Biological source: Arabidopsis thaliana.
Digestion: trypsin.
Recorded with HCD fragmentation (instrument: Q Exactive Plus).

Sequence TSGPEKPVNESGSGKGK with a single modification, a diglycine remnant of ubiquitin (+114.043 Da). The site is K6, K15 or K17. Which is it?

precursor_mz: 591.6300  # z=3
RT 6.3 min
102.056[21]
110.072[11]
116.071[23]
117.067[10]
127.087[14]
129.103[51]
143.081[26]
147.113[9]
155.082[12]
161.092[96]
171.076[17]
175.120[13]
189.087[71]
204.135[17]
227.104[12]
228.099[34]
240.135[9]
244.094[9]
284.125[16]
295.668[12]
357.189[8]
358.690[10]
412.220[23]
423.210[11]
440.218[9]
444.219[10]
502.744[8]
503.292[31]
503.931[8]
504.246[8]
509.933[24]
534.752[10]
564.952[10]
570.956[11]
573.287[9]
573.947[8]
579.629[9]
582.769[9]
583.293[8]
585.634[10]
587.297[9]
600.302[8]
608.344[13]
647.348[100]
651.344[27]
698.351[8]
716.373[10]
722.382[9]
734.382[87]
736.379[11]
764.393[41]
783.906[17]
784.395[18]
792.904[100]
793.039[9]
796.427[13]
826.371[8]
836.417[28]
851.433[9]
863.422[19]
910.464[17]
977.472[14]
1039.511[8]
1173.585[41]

K15 accounts for y1 at 147.113 and y2 at 204.135, which K17 cannot do. ion(s): y6 at 647.348, y7 at 734.382 and y11 at 1173.585 | fits: K15 | does not fit: K6. The residue carrying it is K15: TSGPEKPVNESGSGK(gg)GK.

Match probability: 0.99
Labelled peaks: {"imm E": 102.056, "GP-CO internal": 127.087, "y1-H2O": 129.103, "y1": 147.113, "GP internal": 155.082, "a2": 161.092, "b2-H2O": 171.076, "b2": 189.087, "y2": 204.135, "PE internal": 227.104, "b3-H2O": 228.099, "NE internal": 244.094, "GPE internal": 284.125, "y5++": 295.668, "GK(gg)G internal": 357.189, "y7-H2O++": 358.690, "GPEK internal": 412.220, "y8-H2O++": 423.210, "PVNE internal": 440.218, "GSGK(gg) internal": 444.219, "y4": 503.292, "y14+++": 509.933, "precursor-H2O+++": 585.634, "y11++": 587.297, "b6": 600.302, "y6": 647.348, "y12++": 651.344, "y7-H2O": 716.373, "y7": 734.382, "y14++": 764.393, "y15-H2O++": 783.906, "y15-NH3++": 784.395, "y15++": 792.904, "b8": 796.427, "y16++": 836.417, "y8": 863.422, "b9": 910.464, "y9": 977.472, "b10": 1039.511, "y11": 1173.585}